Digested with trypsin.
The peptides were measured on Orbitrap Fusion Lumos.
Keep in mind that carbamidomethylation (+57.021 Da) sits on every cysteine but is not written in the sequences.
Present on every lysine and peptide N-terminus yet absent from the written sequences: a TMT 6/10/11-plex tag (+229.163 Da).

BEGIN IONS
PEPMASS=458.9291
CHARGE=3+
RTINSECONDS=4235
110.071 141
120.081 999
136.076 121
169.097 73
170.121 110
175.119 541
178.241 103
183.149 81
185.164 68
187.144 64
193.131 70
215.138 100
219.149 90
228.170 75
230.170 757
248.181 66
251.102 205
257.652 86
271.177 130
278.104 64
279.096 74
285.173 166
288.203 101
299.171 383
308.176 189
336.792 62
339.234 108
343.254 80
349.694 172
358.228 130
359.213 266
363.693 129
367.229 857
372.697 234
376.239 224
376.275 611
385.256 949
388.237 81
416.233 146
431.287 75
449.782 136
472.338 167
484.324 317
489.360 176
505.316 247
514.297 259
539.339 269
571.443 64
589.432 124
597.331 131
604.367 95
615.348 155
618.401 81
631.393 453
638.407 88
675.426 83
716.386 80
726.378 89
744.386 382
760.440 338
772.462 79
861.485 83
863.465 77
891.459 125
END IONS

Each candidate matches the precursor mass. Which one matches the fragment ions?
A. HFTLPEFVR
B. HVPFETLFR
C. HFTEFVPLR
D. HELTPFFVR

C

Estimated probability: 0.99
Fragment assignments:
175.12  y1
288.20  y2
385.26  y3
193.13  y3++
484.32  y4
631.39  y5
760.44  y6
861.49  y7
367.23  b1
514.30  b2
257.65  b2++
615.35  b3
308.18  b3++
744.39  b4
372.70  b4++
891.46  b5
271.18  y2-NH3
597.33  b3-H2O
299.17  b3-H2O++
726.38  b4-H2O
363.69  b4-H2O++
339.23  a1
863.47  a5
110.07  H immonium
120.08  F immonium
230.17  whole tag